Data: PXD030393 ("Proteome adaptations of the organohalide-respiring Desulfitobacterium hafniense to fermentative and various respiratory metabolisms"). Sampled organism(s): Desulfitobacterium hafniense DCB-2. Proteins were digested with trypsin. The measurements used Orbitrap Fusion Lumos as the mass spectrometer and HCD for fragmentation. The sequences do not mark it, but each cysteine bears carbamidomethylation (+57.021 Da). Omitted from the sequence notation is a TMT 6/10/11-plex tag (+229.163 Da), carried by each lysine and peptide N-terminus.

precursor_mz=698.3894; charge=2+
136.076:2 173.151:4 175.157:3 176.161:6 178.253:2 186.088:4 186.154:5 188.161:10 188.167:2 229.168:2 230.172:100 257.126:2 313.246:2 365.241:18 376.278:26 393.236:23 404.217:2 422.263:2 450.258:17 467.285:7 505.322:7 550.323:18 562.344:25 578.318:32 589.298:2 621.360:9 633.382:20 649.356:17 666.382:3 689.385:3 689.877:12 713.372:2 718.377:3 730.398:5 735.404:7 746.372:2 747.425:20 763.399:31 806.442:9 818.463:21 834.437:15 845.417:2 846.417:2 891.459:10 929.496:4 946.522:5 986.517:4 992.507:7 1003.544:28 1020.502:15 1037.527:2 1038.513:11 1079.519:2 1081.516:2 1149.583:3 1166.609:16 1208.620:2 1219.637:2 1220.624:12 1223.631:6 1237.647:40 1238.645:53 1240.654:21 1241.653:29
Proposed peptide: YGQANAGEK - 99%
Mods: only the fixed ones | Monoisotopic mass: 1394.7560 Da | Matched intensity: 67% | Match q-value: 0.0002 | Protein match: Threonine--tRNA ligase (thrS, B8FZH0) | Location: 610-618 | Neutral mass: 1394.764 Da
Assignments:
- Imm-Y, 136.076
- internal-GQ, 186.088
- cleaved tag, 230.172
- internal-GQA, 257.126
- a1, 365.241
- y1, 376.278
- b1, 393.236
- a2, 422.263
- b2, 450.258
- y2, 505.322
- a3, 550.323
- y3, 562.344
- b3, 578.318
- a4, 621.360
- y4, 633.382
- b4, 649.356
- precursor-18^2, 689.385
- precursor-17^2, 689.877
- y5-17, 730.398
- a5, 735.404
- b5-17, 746.372
- y5, 747.425
- b5, 763.399
- a6, 806.442
- y6, 818.463
- b6, 834.437
- b7, 891.459
- y7-17, 929.496
- y7, 946.522
- y8-17, 986.517
- a8, 992.507
- y8, 1003.544
- b8, 1020.502